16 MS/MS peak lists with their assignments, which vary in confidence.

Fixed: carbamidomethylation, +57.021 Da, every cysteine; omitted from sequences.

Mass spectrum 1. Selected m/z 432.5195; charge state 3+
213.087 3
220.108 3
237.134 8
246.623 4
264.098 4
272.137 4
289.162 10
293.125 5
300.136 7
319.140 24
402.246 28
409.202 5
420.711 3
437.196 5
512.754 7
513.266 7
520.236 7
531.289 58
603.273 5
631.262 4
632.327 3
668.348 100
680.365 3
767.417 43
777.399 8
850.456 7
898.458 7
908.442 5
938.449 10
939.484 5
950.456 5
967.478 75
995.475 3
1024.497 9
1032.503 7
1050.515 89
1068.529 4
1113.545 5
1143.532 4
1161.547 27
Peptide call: ETS[Phospho]MVHELNR, moderate, 65% / ET[Phospho]SMVHELNR, very weak, 35%
Too few site-determining ions to place the modification firmly.
Neutral mass: 1294.537 Da
Matched peaks, assuming the first:
213.087 3 b2-H2O
220.108 3 ?
237.134 8 VH internal
246.623 4 ?
264.098 4 ?
272.137 4 y2-NH3
289.162 10 y2
293.125 5 ?
300.136 7 ?
319.140 24 ?
402.246 28 y3
409.202 5 ?
420.711 3 ?
437.196 5 ?
512.754 7 ?
513.266 7 ?
520.236 7 ?
531.289 58 y4
603.273 5 ?
631.262 4 ?
632.327 3 ?
668.348 100 y5
680.365 3 ?
767.417 43 y6
777.399 8 ?
850.456 7 ?
898.458 7 y7
908.442 5 ?
938.449 10 ?
939.484 5 ?
950.456 5 ?
967.478 75 y8-H3PO4
995.475 3 ?
1024.497 9 ?
1032.503 7 ?
1050.515 89 ?
1068.529 4 y9-H3PO4
1113.545 5 ?
1143.532 4 ?
1161.547 27 ?

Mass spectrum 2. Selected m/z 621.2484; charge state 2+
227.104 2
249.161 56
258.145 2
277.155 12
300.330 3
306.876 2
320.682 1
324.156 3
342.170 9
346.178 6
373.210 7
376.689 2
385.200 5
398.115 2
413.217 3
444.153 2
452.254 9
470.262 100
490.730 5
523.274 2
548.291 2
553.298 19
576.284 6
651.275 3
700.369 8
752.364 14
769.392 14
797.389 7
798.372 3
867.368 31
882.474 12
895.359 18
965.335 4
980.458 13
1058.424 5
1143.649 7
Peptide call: YLS[Phospho]FT[Phospho]PPEK, very strong, 99%
Precursor mass error: +0.3 ppm; Neutral mass: 1240.482 Da; Order not shown by the fragments: Y1-L2, P7-K9
Matched peaks:
227.104 2 PE internal
249.161 56 a2
258.145 2 y2-H2O
277.155 12 b2
300.330 3 ?
306.876 2 ?
320.682 1 ?
324.156 3 PPE internal
342.170 9 ?
346.178 6 b3-H3PO4
373.210 7 y3
376.689 2 ?
385.200 5 ?
398.115 2 ?
413.217 3 ?
444.153 2 b3
452.254 9 y4-H2O
470.262 100 y4
490.730 5 y8-H3PO4 2+
523.274 2 ?
548.291 2 ?
553.298 19 y5-H3PO4
576.284 6 ?
651.275 3 y5
700.369 8 y6-H3PO4
752.364 14 ?
769.392 14 ?
797.389 7 ?
798.372 3 ?
867.368 31 y7-H3PO4
882.474 12 ?
895.359 18 ?
965.335 4 y7
980.458 13 y8-H3PO4
1058.424 5 ?
1143.649 7 ?

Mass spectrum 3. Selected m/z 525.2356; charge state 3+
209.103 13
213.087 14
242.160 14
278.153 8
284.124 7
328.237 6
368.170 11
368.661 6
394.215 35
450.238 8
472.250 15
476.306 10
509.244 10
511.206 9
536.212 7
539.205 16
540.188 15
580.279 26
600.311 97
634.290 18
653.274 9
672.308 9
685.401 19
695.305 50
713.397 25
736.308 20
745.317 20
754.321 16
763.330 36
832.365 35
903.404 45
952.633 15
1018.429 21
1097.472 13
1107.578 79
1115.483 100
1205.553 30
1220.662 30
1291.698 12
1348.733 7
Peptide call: LRSDAGLES[Phospho]DTAMK, strong, 90%
Precursor mass error: -0.3 ppm; Neutral mass: 1572.685 Da; Order not shown by the fragments: L1-D4, A5-G6, E8-D10, T11-A12, M13-K14
Matched peaks:
209.103 13 ?
213.087 14 ?
242.160 14 ?
278.153 8 y2
284.124 7 ?
328.237 6 ?
368.170 11 ?
368.661 6 ?
394.215 35 ?
450.238 8 y4
472.250 15 b4
476.306 10 ?
509.244 10 ?
511.206 9 ?
536.212 7 ?
539.205 16 ?
540.188 15 ?
580.279 26 ?
600.311 97 b6
634.290 18 y6-H3PO4
653.274 9 ?
672.308 9 ?
685.401 19 a7
695.305 50 ?
713.397 25 b7
736.308 20 ?
745.317 20 ?
754.321 16 ?
763.330 36 y7-H3PO4
832.365 35 ?
903.404 45 ?
952.633 15 ?
1018.429 21 ?
1097.472 13 ?
1107.578 79 ?
1115.483 100 ?
1205.553 30 ?
1220.662 30 ?
1291.698 12 ?
1348.733 7 ?

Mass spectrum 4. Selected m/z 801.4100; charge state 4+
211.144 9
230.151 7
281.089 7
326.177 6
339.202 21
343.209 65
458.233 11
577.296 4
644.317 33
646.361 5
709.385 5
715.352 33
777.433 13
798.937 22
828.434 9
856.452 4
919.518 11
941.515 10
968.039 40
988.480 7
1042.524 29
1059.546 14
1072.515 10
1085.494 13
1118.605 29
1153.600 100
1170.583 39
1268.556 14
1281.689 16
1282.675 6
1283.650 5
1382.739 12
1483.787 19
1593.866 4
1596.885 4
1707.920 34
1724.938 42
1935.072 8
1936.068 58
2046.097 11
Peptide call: LS[Phospho]PTKEAFGEQPLQLTTKPDLLAWDPAR, strong, 95%
Precursor mass error: -0.1 ppm; Neutral mass: 3201.611 Da; Order not shown by the fragments: L1-S2, P3-Q11, P19-D20, P26-R28
Matched peaks:
211.144 9 PL internal
230.151 7 TK internal
281.089 7 b2
326.177 6 y3-NH3
339.202 21 QPL internal
343.209 65 y3
458.233 11 y4
577.296 4 y10 2+
644.317 33 y5
646.361 5 ?
709.385 5 b7-H3PO4
715.352 33 y6
777.433 13 ?
798.937 22 y14 2+
828.434 9 y7
856.452 4 b8-H3PO4
919.518 11 y16 2+
941.515 10 y8
968.039 40 y17 2+
988.480 7 ?
1042.524 29 b10-H3PO4
1059.546 14 ?
1072.515 10 ?
1085.494 13 ?
1118.605 29 ?
1153.600 100 y10
1170.583 39 b11-H3PO4
1268.556 14 b11
1281.689 16 y11
1282.675 6 ?
1283.650 5 ?
1382.739 12 y12
1483.787 19 y13
1593.866 4 ?
1596.885 4 y14
1707.920 34 y15-NH3
1724.938 42 y15
1935.072 8 y17
1936.068 58 ?
2046.097 11 y18-NH3

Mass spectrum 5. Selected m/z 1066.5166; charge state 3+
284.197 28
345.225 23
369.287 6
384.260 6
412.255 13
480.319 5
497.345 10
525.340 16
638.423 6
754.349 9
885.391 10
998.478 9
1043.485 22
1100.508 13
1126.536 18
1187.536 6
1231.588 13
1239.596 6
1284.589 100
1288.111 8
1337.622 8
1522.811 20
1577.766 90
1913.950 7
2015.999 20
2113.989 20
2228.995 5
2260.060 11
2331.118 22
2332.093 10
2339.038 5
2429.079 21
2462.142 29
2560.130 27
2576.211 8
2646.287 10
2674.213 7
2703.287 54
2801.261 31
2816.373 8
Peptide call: LGLLGALMAEDGVRGS[Phospho]PPVPSGPPMEEDGLR, very strong, 99%
Precursor mass error: -0.6 ppm; Neutral mass: 3196.528 Da; Order not shown by the fragments: L1-L3, G5-A6, A9-E10, G12-S16, P17-V19, P23-D28, G29-R31
Matched peaks:
284.197 28 b3
345.225 23 y3
369.287 6 ?
384.260 6 ?
412.255 13 ?
480.319 5 ?
497.345 10 a6
525.340 16 b6
638.423 6 b7
754.349 9 ?
885.391 10 ?
998.478 9 ?
1043.485 22 y9
1100.508 13 y10
1126.536 18 ?
1187.536 6 y11
1231.588 13 ?
1239.596 6 ?
1284.589 100 y12
1288.111 8 y25-H3PO4 2+
1337.622 8 ?
1522.811 20 b16-H3PO4
1577.766 90 y15
1913.950 7 b19
2015.999 20 y20-H3PO4
2113.989 20 y20
2228.995 5 y21
2260.060 11 y22-H3PO4
2331.118 22 ?
2332.093 10 ?
2339.038 5 ?
2429.079 21 y23
2462.142 29 y24-H3PO4
2560.130 27 y24
2576.211 8 ?
2646.287 10 y26-H3PO4
2674.213 7 ?
2703.287 54 y27-H3PO4
2801.261 31 y27
2816.373 8 y28-H3PO4

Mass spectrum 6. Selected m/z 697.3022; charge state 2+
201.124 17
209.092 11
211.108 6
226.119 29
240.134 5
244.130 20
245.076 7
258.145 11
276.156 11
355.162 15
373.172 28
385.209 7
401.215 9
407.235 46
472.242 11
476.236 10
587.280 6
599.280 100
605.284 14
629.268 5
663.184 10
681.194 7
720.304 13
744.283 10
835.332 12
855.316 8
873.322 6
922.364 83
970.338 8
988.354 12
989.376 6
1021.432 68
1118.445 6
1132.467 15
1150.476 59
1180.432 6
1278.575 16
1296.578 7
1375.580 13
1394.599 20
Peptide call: DKEVSDDEAEEK, very strong, 99%
Precursor mass error: +0.4 ppm; Neutral mass: 1392.590 Da; Order not shown by the fragments: A9-E10, E11-K12
Matched peaks:
201.124 17 ?
209.092 11 ?
211.108 6 ?
226.119 29 b2-H2O
240.134 5 ?
244.130 20 b2
245.076 7 DE internal
258.145 11 y2-H2O
276.156 11 y2
355.162 15 b3-H2O
373.172 28 b3
385.209 7 ?
401.215 9 ?
407.235 46 ?
472.242 11 b4
476.236 10 y4
587.280 6 ?
599.280 100 ?
605.284 14 y5
629.268 5 ?
663.184 10 ?
681.194 7 ?
720.304 13 y6
744.283 10 ?
835.332 12 y7
855.316 8 ?
873.322 6 ?
922.364 83 y8
970.338 8 ?
988.354 12 ?
989.376 6 ?
1021.432 68 y9
1118.445 6 b10
1132.467 15 y10-H2O
1150.476 59 y10
1180.432 6 ?
1278.575 16 y11
1296.578 7 ?
1375.580 13 ?
1394.599 20 ?

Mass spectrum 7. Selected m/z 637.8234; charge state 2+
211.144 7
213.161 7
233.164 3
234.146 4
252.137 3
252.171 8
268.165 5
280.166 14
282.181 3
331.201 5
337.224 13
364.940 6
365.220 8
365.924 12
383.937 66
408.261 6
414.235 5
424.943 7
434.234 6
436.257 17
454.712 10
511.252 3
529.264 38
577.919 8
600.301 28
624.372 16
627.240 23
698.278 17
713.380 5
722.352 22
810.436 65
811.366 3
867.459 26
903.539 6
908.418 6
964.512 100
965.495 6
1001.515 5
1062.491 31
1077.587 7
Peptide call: VLPGPIAPES[Phospho]SK, strong, 85% / VLPGPIAPESS[Phospho]K, very weak, 15%
Too few site-determining ions to place the modification firmly.
Precursor mass error: +0.3 ppm; Neutral mass: 1273.632 Da; Order not shown by the fragments: V1-L2, P3-G4, P8-S10, S11-K12
Matched peaks, assuming the first:
211.144 7 LP internal
213.161 7 b2
233.164 3 ?
234.146 4 y2
252.137 3 PGP internal
252.171 8 ?
268.165 5 LPG internal
280.166 14 ?
282.181 3 PIA internal
331.201 5 ?
337.224 13 ?
364.940 6 ?
365.220 8 LPGP internal
365.924 12 ?
383.937 66 ?
408.261 6 ?
414.235 5 ?
424.943 7 ?
434.234 6 y9-H3PO4 2+
436.257 17 PGPIA internal
454.712 10 y8 2+
511.252 3 ?
529.264 38 y5-H3PO4
577.919 8 ?
600.301 28 y6-H3PO4
624.372 16 ?
627.240 23 y5
698.278 17 y6
713.380 5 y7-H3PO4
722.352 22 ?
810.436 65 y8-H3PO4
811.366 3 y7
867.459 26 y9-H3PO4
903.539 6 ?
908.418 6 y8
964.512 100 y10-H3PO4
965.495 6 ?
1001.515 5 ?
1062.491 31 y10
1077.587 7 ?

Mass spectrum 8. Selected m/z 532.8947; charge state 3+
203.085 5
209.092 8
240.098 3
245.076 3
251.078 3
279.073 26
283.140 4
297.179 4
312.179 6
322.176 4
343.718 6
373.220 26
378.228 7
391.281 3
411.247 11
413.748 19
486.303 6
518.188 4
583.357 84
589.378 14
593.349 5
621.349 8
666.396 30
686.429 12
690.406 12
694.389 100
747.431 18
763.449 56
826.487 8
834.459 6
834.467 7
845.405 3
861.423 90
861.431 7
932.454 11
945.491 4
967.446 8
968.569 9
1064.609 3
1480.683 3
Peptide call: QEYDESGPS[Phospho]IVHR, strong, 90%
Precursor mass error: +0.3 ppm; Neutral mass: 1595.662 Da; Order not shown by the fragments: Q1-S6, G7-I10, H12-R13
Matched peaks:
203.085 5 ?
209.092 8 ?
240.098 3 b2-H2O
245.076 3 ?
251.078 3 ?
279.073 26 ?
283.140 4 ?
297.179 4 y5-H3PO4 2+
312.179 6 y2
322.176 4 ?
343.718 6 ?
373.220 26 ?
378.228 7 ?
391.281 3 ?
411.247 11 y3
413.748 19 ?
486.303 6 ?
518.188 4 b4-H2O
583.357 84 ?
589.378 14 ?
593.349 5 y5-H3PO4
621.349 8 ?
666.396 30 ?
686.429 12 ?
690.406 12 y6-H3PO4
694.389 100 ?
747.431 18 y7-H3PO4
763.449 56 ?
826.487 8 ?
834.459 6 y8-H3PO4
834.467 7 ?
845.405 3 y7
861.423 90 ?
861.431 7 ?
932.454 11 ?
945.491 4 ?
967.446 8 ?
968.569 9 ?
1064.609 3 ?
1480.683 3 ?

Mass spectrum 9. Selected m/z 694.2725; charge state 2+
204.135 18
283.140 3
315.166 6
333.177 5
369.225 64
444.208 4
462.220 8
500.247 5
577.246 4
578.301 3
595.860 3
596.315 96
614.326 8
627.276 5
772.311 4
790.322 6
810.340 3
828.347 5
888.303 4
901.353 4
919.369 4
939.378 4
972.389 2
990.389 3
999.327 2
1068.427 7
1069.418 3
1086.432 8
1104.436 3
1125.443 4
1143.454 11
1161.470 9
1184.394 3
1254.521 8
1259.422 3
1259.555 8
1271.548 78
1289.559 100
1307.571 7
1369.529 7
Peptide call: KGNAEGSS[Phospho]DEEGK, moderate, 70% / KGNAEGS[Phospho]SDEEGK, very weak, 25%
Too few site-determining ions to place the modification firmly.
Neutral mass: 1386.530 Da
Matched peaks, assuming the first:
204.135 18 y2
283.140 3 b3-NH3
315.166 6 y3-H2O
333.177 5 y3
369.225 64 ?
444.208 4 y4-H2O
462.220 8 y4
500.247 5 b5
577.246 4 y5
578.301 3 ?
595.860 3 ?
596.315 96 ?
614.326 8 ?
627.276 5 b7-NH3
772.311 4 ?
790.322 6 y8-H3PO4
810.340 3 ?
828.347 5 b9-H3PO4
888.303 4 y8
901.353 4 ?
919.369 4 y9-H3PO4
939.378 4 ?
972.389 2 ?
990.389 3 ?
999.327 2 y9-H2O
1068.427 7 ?
1069.418 3 ?
1086.432 8 b11-H3PO4
1104.436 3 y11-H3PO4
1125.443 4 ?
1143.454 11 b12-H3PO4
1161.470 9 y12-H3PO4
1184.394 3 ?
1254.521 8 ?
1259.422 3 ?
1259.555 8 ?
1271.548 78 ?
1289.559 100 ?
1307.571 7 ?
1369.529 7 ?

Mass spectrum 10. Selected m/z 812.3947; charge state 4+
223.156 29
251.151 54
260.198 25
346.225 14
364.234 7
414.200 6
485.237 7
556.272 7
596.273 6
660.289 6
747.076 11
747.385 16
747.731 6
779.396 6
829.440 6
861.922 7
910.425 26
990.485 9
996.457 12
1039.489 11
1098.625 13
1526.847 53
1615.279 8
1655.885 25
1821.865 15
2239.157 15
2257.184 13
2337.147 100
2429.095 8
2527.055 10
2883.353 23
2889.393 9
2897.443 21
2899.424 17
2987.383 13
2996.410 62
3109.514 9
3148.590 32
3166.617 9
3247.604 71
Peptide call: HLLSDQTDPFNRS[Phospho]PLTMDQIRPNTELK, strong, 85% / another sequence or form, very weak, 15%
Precursor mass error: -1.3 ppm; Neutral mass: 3245.550 Da; Order not shown by the fragments: S4-D8, P9-S13, P14-D18, Q19-E25, L26-K27
Matched peaks:
223.156 29 a2
251.151 54 b2
260.198 25 y2
346.225 14 b3-H2O
364.234 7 b3
414.200 6 ?
485.237 7 ?
556.272 7 ?
596.273 6 ?
660.289 6 ?
747.076 11 ?
747.385 16 ?
747.731 6 ?
779.396 6 ?
829.440 6 ?
861.922 7 ?
910.425 26 b8
990.485 9 ?
996.457 12 b25 3+
1039.489 11 ?
1098.625 13 y9
1526.847 53 ?
1615.279 8 ?
1655.885 25 y14
1821.865 15 ?
2239.157 15 y19-H3PO4
2257.184 13 ?
2337.147 100 y19
2429.095 8 ?
2527.055 10 ?
2883.353 23 y24
2889.393 9 b25-H3PO4
2897.443 21 ?
2899.424 17 ?
2987.383 13 b25
2996.410 62 y25
3109.514 9 y26
3148.590 32 ?
3166.617 9 ?
3247.604 71 ?

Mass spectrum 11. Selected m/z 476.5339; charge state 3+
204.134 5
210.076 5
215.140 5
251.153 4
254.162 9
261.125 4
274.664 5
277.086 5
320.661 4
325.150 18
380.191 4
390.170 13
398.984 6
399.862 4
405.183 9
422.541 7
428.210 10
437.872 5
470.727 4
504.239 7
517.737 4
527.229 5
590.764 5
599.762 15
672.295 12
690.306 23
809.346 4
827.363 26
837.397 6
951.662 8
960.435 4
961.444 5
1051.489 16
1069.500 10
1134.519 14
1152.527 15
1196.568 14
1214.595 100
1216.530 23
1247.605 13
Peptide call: LM[Oxidation]ELHGEGS[Phospho]SSGK, weak, 40% / LM[Oxidation]ELHGEGSSS[Phospho]GK, very weak, 30% / LM[Oxidation]ELHGEGSS[Phospho]SGK, very weak, 30%
Too few site-determining ions to place the modification firmly.
Neutral mass: 1426.580 Da
Matched peaks, assuming the first:
204.134 5 y2
210.076 5 ?
215.140 5 ?
251.153 4 ?
254.162 9 ?
261.125 4 b2
274.664 5 ?
277.086 5 ?
320.661 4 b5 2+
325.150 18 ?
380.191 4 ELH internal
390.170 13 b3
398.984 6 ?
399.862 4 ?
405.183 9 ?
422.541 7 ?
428.210 10 ?
437.872 5 ?
470.727 4 y10-H3PO4 2+
504.239 7 y6-H3PO4
517.737 4 ?
527.229 5 M[Oxidation]ELH internal
590.764 5 ?
599.762 15 ?
672.295 12 ?
690.306 23 y8-H3PO4
809.346 4 ?
827.363 26 y9-H3PO4
837.397 6 ?
951.662 8 ?
960.435 4 ?
961.444 5 ?
1051.489 16 ?
1069.500 10 y11-H3PO4
1134.519 14 ?
1152.527 15 ?
1196.568 14 ?
1214.595 100 ?
1216.530 23 y12-H3PO4
1247.605 13 ?

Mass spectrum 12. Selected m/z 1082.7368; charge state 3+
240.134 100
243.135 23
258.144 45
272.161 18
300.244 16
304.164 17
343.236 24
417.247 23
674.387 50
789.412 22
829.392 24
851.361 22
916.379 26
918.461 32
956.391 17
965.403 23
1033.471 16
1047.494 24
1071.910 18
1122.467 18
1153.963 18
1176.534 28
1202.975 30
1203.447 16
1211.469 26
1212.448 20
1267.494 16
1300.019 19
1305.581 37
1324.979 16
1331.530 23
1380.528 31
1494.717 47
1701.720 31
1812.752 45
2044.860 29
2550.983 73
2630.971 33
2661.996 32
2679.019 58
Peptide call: VSALEEDM[Oxidation]DDVES[Phospho]S[Phospho]EEEEEEDEKLER, strong, 90%
Precursor mass error: -0.2 ppm; Neutral mass: 3245.189 Da; Order not shown by the fragments: V1-A3, L4-E16, E22-K23, E25-R26
Matched peaks:
240.134 100 b3-H2O
243.135 23 ?
258.144 45 b3
272.161 18 SAL internal
300.244 16 ?
304.164 17 y2
343.236 24 ?
417.247 23 y3
674.387 50 y5
789.412 22 y6
829.392 24 ?
851.361 22 ?
916.379 26 ?
918.461 32 y7
956.391 17 ?
965.403 23 ?
1033.471 16 ?
1047.494 24 y8
1071.910 18 y17-H3PO4 2+
1122.467 18 ?
1153.963 18 ?
1176.534 28 y9
1202.975 30 ?
1203.447 16 ?
1211.469 26 ?
1212.448 20 ?
1267.494 16 ?
1300.019 19 ?
1305.581 37 y10
1324.979 16 y21-H3PO4 2+
1331.530 23 b12-H2O
1380.528 31 ?
1494.717 47 ?
1701.720 31 ?
1812.752 45 ?
2044.860 29 ?
2550.983 73 ?
2630.971 33 ?
2661.996 32 ?
2679.019 58 ?

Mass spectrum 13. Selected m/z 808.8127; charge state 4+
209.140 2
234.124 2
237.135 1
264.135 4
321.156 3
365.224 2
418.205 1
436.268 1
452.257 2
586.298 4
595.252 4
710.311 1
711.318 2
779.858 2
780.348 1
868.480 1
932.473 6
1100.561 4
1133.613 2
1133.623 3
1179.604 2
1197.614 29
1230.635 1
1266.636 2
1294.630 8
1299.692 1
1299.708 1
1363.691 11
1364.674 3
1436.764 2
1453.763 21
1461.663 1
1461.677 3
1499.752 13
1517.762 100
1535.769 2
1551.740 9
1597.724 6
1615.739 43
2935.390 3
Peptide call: HVTLPSS[Phospho]PRSNT[Phospho]PMGDKDDDDDDDADEK, very weak, 20% / HVT[Phospho]LPSSPRSNT[Phospho]PMGDKDDDDDDDADEK, very weak, 10% / HVTLPS[Phospho]SPRSNT[Phospho]PMGDKDDDDDDDADEK, very weak, 5% / HVTLPSSPRS[Phospho]NT[Phospho]PMGDKDDDDDDDADEK, very weak, 5% / another sequence or form, weak, 60%
Too few site-determining ions to place the modification firmly.
Neutral mass: 3231.222 Da
Matched peaks, assuming the first:
209.140 2 a2
234.124 2 ?
237.135 1 b2
264.135 4 ?
321.156 3 ?
365.224 2 ?
418.205 1 ?
436.268 1 ?
452.257 2 ?
586.298 4 ?
595.252 4 ?
710.311 1 ?
711.318 2 ?
779.858 2 ?
780.348 1 ?
868.480 1 ?
932.473 6 ?
1100.561 4 ?
1133.613 2 ?
1133.623 3 ?
1179.604 2 ?
1197.614 29 ?
1230.635 1 ?
1266.636 2 ?
1294.630 8 ?
1299.692 1 ?
1299.708 1 ?
1363.691 11 ?
1364.674 3 ?
1436.764 2 ?
1453.763 21 ?
1461.663 1 ?
1461.677 3 ?
1499.752 13 ?
1517.762 100 ?
1535.769 2 ?
1551.740 9 ?
1597.724 6 ?
1615.739 43 ?
2935.390 3 ?

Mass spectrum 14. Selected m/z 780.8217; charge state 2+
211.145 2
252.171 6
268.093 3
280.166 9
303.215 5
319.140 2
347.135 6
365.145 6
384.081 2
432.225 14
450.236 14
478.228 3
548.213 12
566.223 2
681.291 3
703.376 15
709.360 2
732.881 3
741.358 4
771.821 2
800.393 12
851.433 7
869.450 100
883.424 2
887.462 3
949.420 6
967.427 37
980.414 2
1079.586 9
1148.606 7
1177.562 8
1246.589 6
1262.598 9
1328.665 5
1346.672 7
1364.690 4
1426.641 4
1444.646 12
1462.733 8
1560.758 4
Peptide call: ESS[Phospho]PIPS[Phospho]PTSDRK, moderate, 75% / ES[Phospho]SPIPS[Phospho]PTSDRK, very weak, 15%
Too few site-determining ions to place the modification firmly.
Neutral mass: 1559.629 Da
Matched peaks, assuming the first:
211.145 2 PI internal
252.171 6 ?
268.093 3 ?
280.166 9 ?
303.215 5 y2
319.140 2 ?
347.135 6 ?
365.145 6 ?
384.081 2 b3
432.225 14 ?
450.236 14 ?
478.228 3 ?
548.213 12 ?
566.223 2 ?
681.291 3 ?
703.376 15 y6
709.360 2 ?
732.881 3 ?
741.358 4 ?
771.821 2 prec-H2O 2+
800.393 12 ?
851.433 7 ?
869.450 100 y8-H3PO4
883.424 2 ?
887.462 3 ?
949.420 6 y8-H2O
967.427 37 y8
980.414 2 ?
1079.586 9 y10-H3PO4
1148.606 7 ?
1177.562 8 y10
1246.589 6 y11-H3PO4
1262.598 9 ?
1328.665 5 ?
1346.672 7 ?
1364.690 4 ?
1426.641 4 ?
1444.646 12 ?
1462.733 8 ?
1560.758 4 ?

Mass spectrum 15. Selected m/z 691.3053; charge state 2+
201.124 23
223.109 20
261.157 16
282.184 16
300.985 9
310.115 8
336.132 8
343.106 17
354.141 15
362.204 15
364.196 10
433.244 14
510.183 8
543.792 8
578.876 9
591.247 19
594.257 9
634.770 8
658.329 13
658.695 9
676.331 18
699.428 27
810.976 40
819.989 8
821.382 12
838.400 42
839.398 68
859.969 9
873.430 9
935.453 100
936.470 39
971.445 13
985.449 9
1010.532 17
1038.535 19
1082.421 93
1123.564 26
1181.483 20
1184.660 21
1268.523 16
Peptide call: ISVY[Phospho]YNEATGGK, very strong, 99%
Precursor mass error: -0.2 ppm; Neutral mass: 1380.596 Da; Order not shown by the fragments: N6-E7, G10-K12
Matched peaks:
201.124 23 b2
223.109 20 ?
261.157 16 y3
282.184 16 b3-H2O
300.985 9 ?
310.115 8 ?
336.132 8 ?
343.106 17 ?
354.141 15 ?
362.204 15 y4
364.196 10 ?
433.244 14 y5
510.183 8 ?
543.792 8 ?
578.876 9 ?
591.247 19 y10 2+
594.257 9 ?
634.770 8 y11 2+
658.329 13 ?
658.695 9 ?
676.331 18 y7
699.428 27 ?
810.976 40 ?
819.989 8 ?
821.382 12 y8-H2O
838.400 42 ?
839.398 68 y8
859.969 9 ?
873.430 9 ?
935.453 100 ?
936.470 39 ?
971.445 13 ?
985.449 9 ?
1010.532 17 ?
1038.535 19 ?
1082.421 93 y9
1123.564 26 ?
1181.483 20 y10
1184.660 21 ?
1268.523 16 y11

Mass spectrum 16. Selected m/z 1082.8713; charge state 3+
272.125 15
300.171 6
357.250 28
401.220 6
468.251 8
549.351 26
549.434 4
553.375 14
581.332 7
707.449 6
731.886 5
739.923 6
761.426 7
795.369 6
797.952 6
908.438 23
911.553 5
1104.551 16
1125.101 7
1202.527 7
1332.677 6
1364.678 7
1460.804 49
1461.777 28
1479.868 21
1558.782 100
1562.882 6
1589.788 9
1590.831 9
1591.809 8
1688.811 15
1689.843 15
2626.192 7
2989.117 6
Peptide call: DGVLTLANNVT[Phospho]PAKDVPPLSETEAT[Phospho]PVPIK, weak, 50% / another sequence or form, weak, 50%
Neutral mass: 3245.592 Da
Matched peaks:
272.125 15 b3
300.171 6 ?
357.250 28 y3
401.220 6 ?
468.251 8 b5-H2O
549.351 26 ?
549.434 4 ?
553.375 14 y5
581.332 7 b6-H2O
707.449 6 y7-H3PO4
731.886 5 ?
739.923 6 ?
761.426 7 ?
795.369 6 b15 2+
797.952 6 ?
908.438 23 ?
911.553 5 ?
1104.551 16 ?
1125.101 7 ?
1202.527 7 ?
1332.677 6 ?
1364.678 7 y12
1460.804 49 y14-H3PO4
1461.777 28 ?
1479.868 21 ?
1558.782 100 y14
1562.882 6 ?
1589.788 9 b15
1590.831 9 b16-H3PO4
1591.809 8 ?
1688.811 15 b16
1689.843 15 ?
2626.192 7 ?
2989.117 6 ?

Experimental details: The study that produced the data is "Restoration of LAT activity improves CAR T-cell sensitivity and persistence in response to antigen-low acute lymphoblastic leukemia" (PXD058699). Sample origin: Homo sapiens. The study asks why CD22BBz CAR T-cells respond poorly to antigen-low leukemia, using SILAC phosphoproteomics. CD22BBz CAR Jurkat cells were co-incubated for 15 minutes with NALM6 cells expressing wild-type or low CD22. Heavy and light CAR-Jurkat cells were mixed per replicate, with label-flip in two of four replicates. Peptides were produced with trypsin as the protease. Recorded on Q Exactive HF-X. Multiply charged fragments may be listed at their singly charged m/z, since the data were charge-deconvoluted.